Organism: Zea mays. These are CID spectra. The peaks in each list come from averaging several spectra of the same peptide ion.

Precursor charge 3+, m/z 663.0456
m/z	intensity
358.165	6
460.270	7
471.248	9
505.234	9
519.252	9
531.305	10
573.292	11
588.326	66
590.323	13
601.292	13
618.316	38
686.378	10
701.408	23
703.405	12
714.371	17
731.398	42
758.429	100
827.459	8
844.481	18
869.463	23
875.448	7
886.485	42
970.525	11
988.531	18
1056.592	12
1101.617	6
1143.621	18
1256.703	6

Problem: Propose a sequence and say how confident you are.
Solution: LFGSNVLISGLQGLGAEIAK
Reliability: secure
Close rivals: none found

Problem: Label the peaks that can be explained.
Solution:
358.165	internal-GSNV
460.270	y4
519.252	b5
531.305	y5
588.326	y6
590.323	a6
601.292	b6-NH3
618.316	b6
701.408	y7
703.405	a7
714.371	b7-NH3
731.398	b7
758.429	y8
827.459	b8-NH3
844.481	b8
869.463	y9-NH3
886.485	y9
970.525	b10-H2O
988.531	b10
1056.592	y11
1101.617	b11
1143.621	y12
1256.703	y13

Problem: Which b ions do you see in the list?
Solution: b5, b6, b7, b8, b10 and b11.

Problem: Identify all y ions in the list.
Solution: y4, y5, y6, y7, y8, y9, y11, y12 and y13.

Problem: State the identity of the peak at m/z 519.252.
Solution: The ion observed at m/z 519.252 is b5. It represents the first 5 residues (LFGSN), charge 1+.

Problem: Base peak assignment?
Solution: The ion y8 accounts for m/z 758.429: the last 8 residues (GLGAEIAK), charge 1+.